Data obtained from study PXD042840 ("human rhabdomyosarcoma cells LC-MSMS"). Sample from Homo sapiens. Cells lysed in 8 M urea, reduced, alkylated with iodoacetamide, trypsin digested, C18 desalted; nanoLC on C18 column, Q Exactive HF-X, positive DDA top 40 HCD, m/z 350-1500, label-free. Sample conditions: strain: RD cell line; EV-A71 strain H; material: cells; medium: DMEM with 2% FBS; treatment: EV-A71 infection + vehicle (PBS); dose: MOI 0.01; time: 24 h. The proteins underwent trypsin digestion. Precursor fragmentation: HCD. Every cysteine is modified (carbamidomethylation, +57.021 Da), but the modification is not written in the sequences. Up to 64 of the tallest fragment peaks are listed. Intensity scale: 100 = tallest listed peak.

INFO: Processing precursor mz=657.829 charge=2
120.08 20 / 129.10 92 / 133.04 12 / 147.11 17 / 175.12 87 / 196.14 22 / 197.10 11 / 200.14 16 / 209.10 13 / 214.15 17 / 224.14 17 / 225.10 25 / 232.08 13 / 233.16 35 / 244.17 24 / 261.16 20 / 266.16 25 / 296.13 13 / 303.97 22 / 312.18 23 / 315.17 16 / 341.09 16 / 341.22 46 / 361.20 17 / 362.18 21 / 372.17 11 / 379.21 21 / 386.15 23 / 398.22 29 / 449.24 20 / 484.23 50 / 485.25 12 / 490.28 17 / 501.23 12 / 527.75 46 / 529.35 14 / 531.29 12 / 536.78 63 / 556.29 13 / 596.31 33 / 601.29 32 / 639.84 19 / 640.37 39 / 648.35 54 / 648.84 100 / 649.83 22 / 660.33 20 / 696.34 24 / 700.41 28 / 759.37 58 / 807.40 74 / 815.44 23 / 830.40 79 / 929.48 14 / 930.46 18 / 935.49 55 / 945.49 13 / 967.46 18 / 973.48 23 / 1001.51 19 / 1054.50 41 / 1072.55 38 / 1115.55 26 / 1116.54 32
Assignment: IFSHAYFHHR, near certain, 99%
Modifications: none
Chemical formula: C63H83N19O13
Monoisotopic mass: 1313.6418 Da
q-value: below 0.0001
Protein match: MOB-like protein phocein (MOB4, Q9Y3A3)
Location: 166-175
Protein's organism: Homo sapiens
Observed mass: 1313.643 Da
Explained peaks: 120.08 Imm-F, 175.12 y1+, 233.16 a2+, 261.16 b2+, 296.13 int. SHA, 312.18 y2+, 372.17 int. FSH, 449.24 y3+, 484.23 y7++, 485.25 b4+, 527.75 y8++, 556.29 b5+, 596.31 y4+, 601.29 y9++, 759.37 y5+, 830.40 y6+, 967.46 y7+, 1054.50 y8+